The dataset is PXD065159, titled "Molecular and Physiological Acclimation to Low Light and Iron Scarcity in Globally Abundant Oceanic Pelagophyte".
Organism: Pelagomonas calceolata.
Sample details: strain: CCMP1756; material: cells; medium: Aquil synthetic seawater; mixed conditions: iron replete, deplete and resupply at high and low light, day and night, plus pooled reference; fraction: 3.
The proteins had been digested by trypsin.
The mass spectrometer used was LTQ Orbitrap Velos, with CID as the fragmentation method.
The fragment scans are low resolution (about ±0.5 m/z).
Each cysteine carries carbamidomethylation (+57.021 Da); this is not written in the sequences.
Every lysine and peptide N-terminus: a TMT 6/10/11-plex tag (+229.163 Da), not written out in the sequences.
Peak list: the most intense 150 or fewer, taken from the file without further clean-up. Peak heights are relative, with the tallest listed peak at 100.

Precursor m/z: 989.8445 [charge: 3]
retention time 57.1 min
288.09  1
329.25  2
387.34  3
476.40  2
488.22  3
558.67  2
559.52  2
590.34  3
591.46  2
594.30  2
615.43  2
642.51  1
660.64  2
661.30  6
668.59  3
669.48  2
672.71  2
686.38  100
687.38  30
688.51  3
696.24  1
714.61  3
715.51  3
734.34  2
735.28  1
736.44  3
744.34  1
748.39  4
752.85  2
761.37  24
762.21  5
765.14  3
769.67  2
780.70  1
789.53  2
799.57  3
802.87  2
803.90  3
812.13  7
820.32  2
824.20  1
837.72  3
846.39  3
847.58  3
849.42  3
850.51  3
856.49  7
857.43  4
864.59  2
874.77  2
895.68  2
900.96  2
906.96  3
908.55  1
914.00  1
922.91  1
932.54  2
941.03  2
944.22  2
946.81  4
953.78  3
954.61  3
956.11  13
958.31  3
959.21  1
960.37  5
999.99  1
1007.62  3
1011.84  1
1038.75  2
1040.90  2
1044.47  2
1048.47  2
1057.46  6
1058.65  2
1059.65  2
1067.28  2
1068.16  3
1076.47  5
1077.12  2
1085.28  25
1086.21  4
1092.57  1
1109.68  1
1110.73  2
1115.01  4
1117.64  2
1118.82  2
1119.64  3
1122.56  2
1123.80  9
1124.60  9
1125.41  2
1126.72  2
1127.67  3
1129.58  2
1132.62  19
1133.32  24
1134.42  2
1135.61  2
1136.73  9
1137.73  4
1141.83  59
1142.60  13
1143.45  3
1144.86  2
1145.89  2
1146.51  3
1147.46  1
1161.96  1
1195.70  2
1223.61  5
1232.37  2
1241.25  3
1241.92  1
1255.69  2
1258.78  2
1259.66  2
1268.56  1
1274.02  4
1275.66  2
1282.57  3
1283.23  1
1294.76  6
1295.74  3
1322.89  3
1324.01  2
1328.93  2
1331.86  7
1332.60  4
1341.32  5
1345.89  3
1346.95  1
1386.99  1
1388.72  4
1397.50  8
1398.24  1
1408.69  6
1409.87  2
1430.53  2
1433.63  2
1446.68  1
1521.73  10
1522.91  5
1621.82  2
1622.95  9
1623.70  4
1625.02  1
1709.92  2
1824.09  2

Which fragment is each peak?
387.34 y3, 488.22 y4, 590.34 b3, 661.30 b4, 686.38 y6, 687.38 y6 M+1, 748.39 b5, 761.37 b13++, 799.57 y7, 849.42 b6, 856.49 y8, 857.43 y8 M+1, 956.11 b17++, 1007.62 b8, 1085.28 b20++, 1110.73 y22++, 1132.62 b21-H2O++, 1136.73 b9, 1137.73 b9 M+1, 1141.83 b21++, 1223.61 b10, 1258.78 y12, 1294.76 b11, 1295.74 b11 M+1, 1408.69 b12, 1409.87 b12 M+1, 1521.73 b13, 1522.91 b13 M+1, 1622.95 b14

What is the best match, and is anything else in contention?
VFNASTGTESANLTSNSSNGLPTTVIR
Certainty: confident, 99%

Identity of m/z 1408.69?
For m/z 1408.69, the assignment is b12: the first 12 residues (VFNASTGTESAN), charge 1+.